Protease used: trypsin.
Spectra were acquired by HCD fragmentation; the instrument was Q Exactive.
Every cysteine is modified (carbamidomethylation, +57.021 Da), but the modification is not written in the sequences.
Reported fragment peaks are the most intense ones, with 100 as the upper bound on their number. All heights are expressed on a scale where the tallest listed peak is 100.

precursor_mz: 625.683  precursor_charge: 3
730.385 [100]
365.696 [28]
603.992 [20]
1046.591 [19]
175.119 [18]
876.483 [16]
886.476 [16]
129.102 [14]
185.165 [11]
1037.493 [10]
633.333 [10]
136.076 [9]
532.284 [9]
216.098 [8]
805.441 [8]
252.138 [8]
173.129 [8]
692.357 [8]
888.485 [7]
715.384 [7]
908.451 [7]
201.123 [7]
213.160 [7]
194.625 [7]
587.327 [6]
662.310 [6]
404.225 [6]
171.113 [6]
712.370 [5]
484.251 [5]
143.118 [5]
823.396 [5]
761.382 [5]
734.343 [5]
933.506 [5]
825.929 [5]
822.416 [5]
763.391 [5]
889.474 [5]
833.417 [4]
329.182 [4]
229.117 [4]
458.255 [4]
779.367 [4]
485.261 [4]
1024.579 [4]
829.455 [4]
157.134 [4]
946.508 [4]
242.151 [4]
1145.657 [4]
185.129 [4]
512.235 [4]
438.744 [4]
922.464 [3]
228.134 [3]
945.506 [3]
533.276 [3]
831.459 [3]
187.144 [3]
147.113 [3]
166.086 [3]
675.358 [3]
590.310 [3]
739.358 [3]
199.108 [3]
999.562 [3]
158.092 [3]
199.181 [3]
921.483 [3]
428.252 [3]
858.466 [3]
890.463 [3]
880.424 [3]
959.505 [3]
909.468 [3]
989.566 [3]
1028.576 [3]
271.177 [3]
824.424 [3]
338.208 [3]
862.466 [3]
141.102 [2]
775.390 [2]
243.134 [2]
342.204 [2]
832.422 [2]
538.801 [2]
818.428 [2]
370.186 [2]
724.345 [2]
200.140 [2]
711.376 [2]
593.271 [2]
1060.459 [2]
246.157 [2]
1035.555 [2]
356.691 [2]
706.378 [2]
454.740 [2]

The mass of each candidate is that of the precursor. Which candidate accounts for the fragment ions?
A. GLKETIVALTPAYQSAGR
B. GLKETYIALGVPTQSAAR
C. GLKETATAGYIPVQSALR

(B)
b and y ions matched to peaks: 4 for A, 19 for B and 6 for C.

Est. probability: 99%
Matched peaks: y7 (730.385) | y7^2 (365.696) | b10 (1046.591) | y1 (175.119) | b8 (876.483) | y9 (886.476) | y6 (633.333) | Imm-Y (136.076) | y5 (532.284) | int. QS (216.098) | b7 (805.441) | b6 (692.357) | y4 (404.225) | b2 (171.113) | y7-18 (712.370) | a2 (143.118) | y8 (829.455) | int. IA-28 (157.134) | int. ALG (242.151) | b11 (1145.657) | int. IA (185.129) | b8^2 (438.744) | int. PT (199.108) | y10 (999.562) | y1-17 (158.092) | b4 (428.252) | b8-18 (858.466) | b9 (989.566) | b10-18 (1028.576) | b3-18^2 (141.102) | y2 (246.157) | y7-18^2 (356.691)